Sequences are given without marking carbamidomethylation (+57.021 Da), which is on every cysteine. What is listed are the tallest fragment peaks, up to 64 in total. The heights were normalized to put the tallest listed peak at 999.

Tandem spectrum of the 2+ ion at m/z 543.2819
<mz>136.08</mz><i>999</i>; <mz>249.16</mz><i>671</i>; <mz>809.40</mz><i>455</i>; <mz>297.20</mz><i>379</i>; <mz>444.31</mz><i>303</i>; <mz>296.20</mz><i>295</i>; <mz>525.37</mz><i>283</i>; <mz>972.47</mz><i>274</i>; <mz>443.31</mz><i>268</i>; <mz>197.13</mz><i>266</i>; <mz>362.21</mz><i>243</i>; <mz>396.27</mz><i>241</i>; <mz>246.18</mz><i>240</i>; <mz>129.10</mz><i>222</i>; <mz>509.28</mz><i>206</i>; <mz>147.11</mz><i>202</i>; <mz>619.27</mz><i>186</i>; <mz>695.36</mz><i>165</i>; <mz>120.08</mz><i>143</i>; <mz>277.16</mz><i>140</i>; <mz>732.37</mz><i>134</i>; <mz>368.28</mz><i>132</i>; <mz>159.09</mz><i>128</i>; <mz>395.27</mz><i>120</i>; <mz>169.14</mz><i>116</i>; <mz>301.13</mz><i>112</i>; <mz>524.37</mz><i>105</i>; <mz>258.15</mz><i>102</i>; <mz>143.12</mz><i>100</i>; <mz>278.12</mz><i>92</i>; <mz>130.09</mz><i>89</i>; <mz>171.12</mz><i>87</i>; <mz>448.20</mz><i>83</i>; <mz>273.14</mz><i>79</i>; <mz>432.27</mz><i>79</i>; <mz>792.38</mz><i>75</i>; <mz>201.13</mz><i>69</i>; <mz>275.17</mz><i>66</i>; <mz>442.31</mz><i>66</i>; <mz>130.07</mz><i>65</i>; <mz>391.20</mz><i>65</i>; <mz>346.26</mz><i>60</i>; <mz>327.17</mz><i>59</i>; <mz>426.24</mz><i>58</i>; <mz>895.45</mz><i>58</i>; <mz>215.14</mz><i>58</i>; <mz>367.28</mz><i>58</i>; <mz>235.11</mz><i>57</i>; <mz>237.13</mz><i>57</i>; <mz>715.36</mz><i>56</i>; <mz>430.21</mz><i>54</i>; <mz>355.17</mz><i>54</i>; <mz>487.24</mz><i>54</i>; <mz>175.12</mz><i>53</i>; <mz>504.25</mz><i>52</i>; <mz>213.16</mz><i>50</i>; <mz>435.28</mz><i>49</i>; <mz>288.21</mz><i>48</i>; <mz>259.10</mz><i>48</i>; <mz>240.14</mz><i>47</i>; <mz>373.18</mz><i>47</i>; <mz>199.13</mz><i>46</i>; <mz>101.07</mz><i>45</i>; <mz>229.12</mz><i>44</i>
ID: IYNWFSQK
ID confidence: secure
Alternatives: none
Modifications: none
Chemical formula: C53H72N12O13
Calculated monoisotopic mass: 1084.5342 Da
Mass error: +13.9 ppm
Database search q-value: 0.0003
Neutral mass: 1084.549 Da
Ions assigned: imm(Y) 136.08 | a2 249.16 | y6 809.40 | y7 972.47 | y3 362.21 | y1-H2O 129.10 | y4 509.28 | y1 147.11 | y5 695.36 | imm(F) 120.08 | b2 277.16 | imm(W) 159.09 | internal NW 301.13 | y2-NH3 258.15 | internal YN 278.12 | y1-NH3 130.09 | internal NWF 448.20 | internal NW-CO 273.14 | y6-NH3 792.38 | y2 275.17 | b3 391.20 | internal FS 235.11 | imm(Q) 101.07

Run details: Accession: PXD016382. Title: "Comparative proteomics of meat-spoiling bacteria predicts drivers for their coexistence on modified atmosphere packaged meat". The sample: material: bacterial cells; medium: meat simulation medium; time: exponential growth phase. Proteins were proteolysed with trypsin. Mass spectrometer: Q Exactive HF-X. Fragmentation method: HCD.